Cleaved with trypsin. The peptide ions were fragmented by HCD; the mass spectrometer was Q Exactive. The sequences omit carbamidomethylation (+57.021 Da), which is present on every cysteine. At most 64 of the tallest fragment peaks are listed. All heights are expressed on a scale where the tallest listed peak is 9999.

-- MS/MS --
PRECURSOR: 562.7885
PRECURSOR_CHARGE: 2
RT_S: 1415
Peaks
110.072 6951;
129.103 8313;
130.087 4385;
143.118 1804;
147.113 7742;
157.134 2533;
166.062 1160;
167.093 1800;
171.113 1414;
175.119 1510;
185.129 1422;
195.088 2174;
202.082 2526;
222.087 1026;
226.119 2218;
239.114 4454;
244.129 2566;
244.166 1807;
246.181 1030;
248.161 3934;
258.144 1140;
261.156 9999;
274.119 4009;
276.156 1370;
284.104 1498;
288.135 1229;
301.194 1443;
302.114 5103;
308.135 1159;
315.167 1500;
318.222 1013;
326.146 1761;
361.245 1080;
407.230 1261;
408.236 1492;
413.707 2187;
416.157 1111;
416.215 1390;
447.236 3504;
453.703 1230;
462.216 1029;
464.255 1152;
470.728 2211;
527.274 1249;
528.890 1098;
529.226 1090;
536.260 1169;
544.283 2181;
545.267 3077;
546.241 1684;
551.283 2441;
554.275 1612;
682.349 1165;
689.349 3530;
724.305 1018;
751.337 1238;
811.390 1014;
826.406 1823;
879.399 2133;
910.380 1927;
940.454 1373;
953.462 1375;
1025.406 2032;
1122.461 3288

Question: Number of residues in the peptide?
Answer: The peptide has 10 residues.

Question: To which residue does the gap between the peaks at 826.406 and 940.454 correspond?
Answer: The residue matching the gap of 114.048 is asparagine (N), residue mass 114.043.

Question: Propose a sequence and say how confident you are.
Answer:
- ALNHGEEQVK (prob. 99%)

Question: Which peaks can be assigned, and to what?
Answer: 129.103 = y1-H2O+; 147.113 = y1+; 110.072 = Imm-H; 130.087 = y1-NH3+; 689.349 = y6+; 157.134 = a2+; 470.728 = y8++; 413.707 = y7++; 879.399 = b8+; 826.406 = y7+; 554.275 = parent-NH3++; 185.129 = b2+; 940.454 = y8+; 527.274 = y9++; 751.337 = b7+; 246.181 = y2+; 462.216 = y8-NH3++